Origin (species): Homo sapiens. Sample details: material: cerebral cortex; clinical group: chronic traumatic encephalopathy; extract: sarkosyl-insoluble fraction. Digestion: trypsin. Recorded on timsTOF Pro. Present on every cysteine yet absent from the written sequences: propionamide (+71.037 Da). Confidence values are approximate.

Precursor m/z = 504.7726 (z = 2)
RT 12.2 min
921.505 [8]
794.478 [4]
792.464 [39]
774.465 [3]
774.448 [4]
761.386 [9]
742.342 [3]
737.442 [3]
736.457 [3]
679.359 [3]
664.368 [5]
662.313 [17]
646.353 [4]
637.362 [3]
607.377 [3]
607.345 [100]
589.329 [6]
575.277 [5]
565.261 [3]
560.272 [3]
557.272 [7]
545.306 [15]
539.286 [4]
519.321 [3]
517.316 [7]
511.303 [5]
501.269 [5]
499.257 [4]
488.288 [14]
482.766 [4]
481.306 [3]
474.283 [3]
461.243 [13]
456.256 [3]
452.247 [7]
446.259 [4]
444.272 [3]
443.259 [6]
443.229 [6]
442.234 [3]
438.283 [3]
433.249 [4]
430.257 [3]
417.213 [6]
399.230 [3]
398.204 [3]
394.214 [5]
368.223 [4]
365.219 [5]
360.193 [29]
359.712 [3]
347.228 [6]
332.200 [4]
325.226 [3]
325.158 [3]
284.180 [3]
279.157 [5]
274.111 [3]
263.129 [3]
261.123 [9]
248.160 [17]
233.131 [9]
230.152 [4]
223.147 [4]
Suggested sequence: SEGKPYVTK
ID confidence: high, 99%
Next best: -
Mods: none | Calculated mass: 1007.5288 Da | Precursor mass error: +1.9 ppm | Matched intensity: 62% | Bond coverage: 7 of 8 | Protein: Spectrin alpha chain, non-erythrocytic 1 (SPTAN1, Q13813) | Organism: Homo sapiens | Measured neutral mass: 1007.531 Da | Order not fixed by the main ion series: T8-K9
Assigned peaks: 230.152 [y2-H2O] | 233.131 [int. PY-CO] | 248.160 [y2] | 261.123 [int. PY] | 347.228 [y3] | 359.712 [y6-NH3(2+)] | 360.193 [int. PYV] | 368.223 [y6(2+)] | 452.247 [y8-H2O(2+)] | 461.243 [int. PYVT] | 488.288 [int. KPYV] | 499.257 [b5] | 589.329 [y5-H2O] | 607.345 [y5] | 662.313 [b6] | 761.386 [b7] | 774.448 [y7-H2O] | 792.464 [y7] | 921.505 [y8]